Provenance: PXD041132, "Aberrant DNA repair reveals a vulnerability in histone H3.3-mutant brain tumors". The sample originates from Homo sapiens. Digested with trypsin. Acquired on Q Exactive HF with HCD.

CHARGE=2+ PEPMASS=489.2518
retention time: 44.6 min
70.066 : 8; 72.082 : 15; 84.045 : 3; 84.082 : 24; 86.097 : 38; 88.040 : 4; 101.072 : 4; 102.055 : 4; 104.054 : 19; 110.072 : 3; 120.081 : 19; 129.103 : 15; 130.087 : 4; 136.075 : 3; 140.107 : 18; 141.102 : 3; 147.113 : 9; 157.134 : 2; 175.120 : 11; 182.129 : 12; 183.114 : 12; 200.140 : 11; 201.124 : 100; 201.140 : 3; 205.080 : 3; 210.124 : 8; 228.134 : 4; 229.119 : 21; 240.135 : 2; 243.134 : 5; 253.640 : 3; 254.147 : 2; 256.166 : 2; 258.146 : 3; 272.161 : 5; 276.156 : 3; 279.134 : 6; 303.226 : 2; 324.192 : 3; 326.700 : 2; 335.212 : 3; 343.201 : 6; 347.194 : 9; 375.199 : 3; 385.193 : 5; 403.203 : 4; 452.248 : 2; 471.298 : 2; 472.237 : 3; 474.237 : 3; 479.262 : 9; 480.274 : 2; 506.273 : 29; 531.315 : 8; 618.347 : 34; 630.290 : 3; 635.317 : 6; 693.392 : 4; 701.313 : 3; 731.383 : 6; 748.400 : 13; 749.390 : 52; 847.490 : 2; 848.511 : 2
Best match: DLMSK[+56.0262]AEK (0.90)
Modifications: propionylation on K5; Monoisotopic mass: 976.4899 Da; Bond coverage: 6 of 7; From protein: Phosphoglycerate kinase 1 (PGK1, P00558); Neutral mass: 976.489 Da
Annotated peaks:
- 147.113: y1+ +K
- 276.156: y2+ +E
- 347.194: y3+ +A
- 531.315: y4+ +K[+56.0262]
- 618.347: y5+ +S
- 749.390: y6+ +M
- 375.199: y6++
- 229.119: b2+ +DL
- 129.103: y1-H2O+
- 130.087: y1-NH3+
- 258.146: y2-H2O+
- 731.383: y6-H2O+
- 88.040: a1+
- 201.124: a2+
- 256.166: internal K[+56.0262]A
- 272.161: internal SK[+56.0262]
- 343.201: internal SK[+56.0262]A
- 385.193: internal MSK[+56.0262]-H2O
- 403.203: internal MSK[+56.0262]
- 474.237: internal MSK[+56.0262]A
- 84.045: immonium E-H2O
- 84.082: immonium K-NH3
- 86.097: immonium L/I
- 102.055: immonium E
- 104.054: immonium M